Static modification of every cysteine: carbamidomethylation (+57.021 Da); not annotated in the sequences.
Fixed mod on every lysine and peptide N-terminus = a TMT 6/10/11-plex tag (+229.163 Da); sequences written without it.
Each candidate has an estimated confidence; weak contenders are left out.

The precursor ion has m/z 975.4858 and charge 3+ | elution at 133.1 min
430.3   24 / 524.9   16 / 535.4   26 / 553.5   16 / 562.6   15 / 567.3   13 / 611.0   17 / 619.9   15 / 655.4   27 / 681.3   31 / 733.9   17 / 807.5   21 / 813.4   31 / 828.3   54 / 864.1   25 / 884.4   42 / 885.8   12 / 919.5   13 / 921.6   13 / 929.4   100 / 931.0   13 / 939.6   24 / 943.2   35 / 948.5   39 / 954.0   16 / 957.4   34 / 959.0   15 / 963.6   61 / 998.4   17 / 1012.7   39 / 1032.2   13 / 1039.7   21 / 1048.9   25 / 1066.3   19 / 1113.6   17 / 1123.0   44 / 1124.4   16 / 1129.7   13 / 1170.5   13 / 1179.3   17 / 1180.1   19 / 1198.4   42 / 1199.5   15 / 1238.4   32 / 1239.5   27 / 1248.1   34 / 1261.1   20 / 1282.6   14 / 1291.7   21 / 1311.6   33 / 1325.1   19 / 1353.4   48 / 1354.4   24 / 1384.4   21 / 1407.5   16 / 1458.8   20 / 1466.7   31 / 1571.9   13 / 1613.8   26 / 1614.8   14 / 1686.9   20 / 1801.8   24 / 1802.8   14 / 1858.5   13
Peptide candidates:
1) LSPQGTAQGELFLDDGHTFNYQTR (prob. 99%)
Formula: C126[13C]4H195N34[15N]O42; Calculated monoisotopic mass: 2923.4303 Da; Intensity explained: 72%; Cleavages seen: 20 of 23; From protein: Neutral alpha-glucosidase AB (GANAB, Q14697); Taxon: Homo sapiens; Measured neutral mass: 2923.436 Da; Order not shown by the fragments: P3-Q4, G5-T6, T23-R24
Marked peaks:
* 430.3 = b(2)
* 535.4 = b(9)++
* 567.3 = y(4)
* 619.9 = y(10)++
* 655.4 = b(4)
* 681.3 = y(5)
* 733.9 = y(12)++
* 807.5 = y(13)++
* 813.4 = b(6)
* 828.3 = y(6)
* 864.1 = y(14)++
* 884.4 = b(7)
* 919.5 = y(15)-H2O++
* 929.4 = y(7)
* 957.4 = y(16)++
* 998.4 = b(17)++
* 1012.7 = b(8)
* 1048.9 = b(18)++
* 1066.3 = y(8)
* 1113.6 = b(19)-H2O++
* 1123.0 = b(19)++
* 1170.5 = b(20)-H2O++ or a(10)
* 1179.3 = b(20)++
* 1198.4 = b(10)
* 1238.4 = y(10)
* 1239.5 = y(10) iso1
* 1248.1 = y(22)++
* 1261.1 = b(21)++
* 1282.6 = y(23)-H2O++
* 1291.7 = y(23)++
* 1311.6 = b(11)
* 1325.1 = b(22)++
* 1353.4 = y(11)
* 1354.4 = y(11) iso1
* 1458.8 = b(12)
* 1466.7 = y(12)
* 1571.9 = b(13)
* 1613.8 = y(13)
* 1614.8 = y(13) iso1
* 1686.9 = b(14)
* 1801.8 = b(15)
* 1802.8 = b(15) iso1

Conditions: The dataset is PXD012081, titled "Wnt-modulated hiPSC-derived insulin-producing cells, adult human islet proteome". Species of origin: Homo sapiens. Experimental condition: run type: fraction series; material: hiPSC-derived pancreatic endocrine cells and adult pancreatic islets (mixed in TMT pool); extract: basic pH reversed-phase peptide fraction. The proteins had been digested by trypsin. Which instrument and fragmentation? Orbitrap Fusion and CID. Expect fragment mass errors of up to 0.5 m/z.